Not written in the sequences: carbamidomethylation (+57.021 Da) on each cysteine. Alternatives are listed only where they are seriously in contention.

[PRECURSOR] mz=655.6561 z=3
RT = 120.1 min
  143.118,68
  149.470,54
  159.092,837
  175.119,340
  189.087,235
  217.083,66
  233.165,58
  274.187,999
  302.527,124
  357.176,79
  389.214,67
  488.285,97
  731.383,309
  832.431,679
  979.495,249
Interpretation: SEWNELNLFTGWVDVR (99%)
Modified residues: none; Molecular formula: C90H129N23O27; Precursor error: +1.9 ppm; Matched intensity: 93%; Cleavages seen: 8 of 15; Measured neutral mass: 1963.946 Da; Residues whose order the peaks leave open: S1-E2, W3-L8, G11-W12
Labelled peaks:
| m/z | ion |
|---|---|
| 274.19 | y2 |
| 159.09 | imm W |
| 832.43 | y7 |
| 175.12 | y1 |
| 731.38 | y6 |
| 979.50 | y8 |
| 189.09 | a2 |
| 488.29 | y4 |
| 357.18 | NEL internal |
| 389.21 | y3 |
| 217.08 | b2 |

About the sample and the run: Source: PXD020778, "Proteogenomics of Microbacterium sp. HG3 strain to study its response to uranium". Sample organism: Microbacterium sp. Recorded for this sample: strain: HG3. Protease used: trypsin. Acquired on Q Exactive HF.